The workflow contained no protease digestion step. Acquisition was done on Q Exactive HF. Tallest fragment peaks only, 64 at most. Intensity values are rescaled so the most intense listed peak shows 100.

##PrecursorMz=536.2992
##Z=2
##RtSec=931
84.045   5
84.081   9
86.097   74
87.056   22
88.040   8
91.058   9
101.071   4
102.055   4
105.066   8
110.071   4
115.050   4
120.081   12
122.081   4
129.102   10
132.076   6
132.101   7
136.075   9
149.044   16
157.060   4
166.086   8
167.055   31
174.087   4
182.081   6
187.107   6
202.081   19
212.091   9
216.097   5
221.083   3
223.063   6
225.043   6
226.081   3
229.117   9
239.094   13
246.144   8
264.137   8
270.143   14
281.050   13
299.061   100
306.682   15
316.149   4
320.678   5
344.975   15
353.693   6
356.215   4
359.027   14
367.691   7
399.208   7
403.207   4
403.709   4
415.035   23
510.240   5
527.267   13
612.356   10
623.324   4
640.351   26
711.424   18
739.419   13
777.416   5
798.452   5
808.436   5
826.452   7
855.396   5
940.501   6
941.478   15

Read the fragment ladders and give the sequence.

Precursor: m/z 536.2992; charge: 2+; neutral mass: 1070.584 Da.

b series, N-terminal residue first, counted from a proton (1.007):
b? 399.208: +398.201 = a stretch of undetermined residues
b? 527.267: +128.059 = Q
b? 640.351: +113.084 = L/I
b? 739.419: +99.068 = V
b? 826.452: +87.033 = S
b? 940.501: +114.049 = N
Gap between the last b ion and the whole peptide (MH+, less water): 113.08 = L/I

That gives <gap 398.201>QLVSNL; these steps do not settle the rest. Leu and Ile weigh the same, so both are written L.

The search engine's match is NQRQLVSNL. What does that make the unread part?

398.201 Da is NQR, whose residues add up to 398.203.
The whole peptide comes to 1070.583 Da, against 1070.584 measured.

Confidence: 99%
Labelled peaks: 132.10 [y1], 246.14 [y2], 399.21 [b3], 527.27 [b4], 264.14 [b4^2+], 640.35 [b5], 320.68 [b5^2+], 739.42 [b6], 826.45 [b7], 940.50 [b8], 229.12 [y2-17], 316.15 [y3-17], 226.08 [b2-17], 510.24 [b4-17], 623.32 [b5-17], 808.44 [b7-18], 87.06 [a1], 612.36 [a5], 711.42 [a6], 798.45 [a7], 84.05 [imm Q-17], 86.10 [imm L/I], 101.07 [imm Q]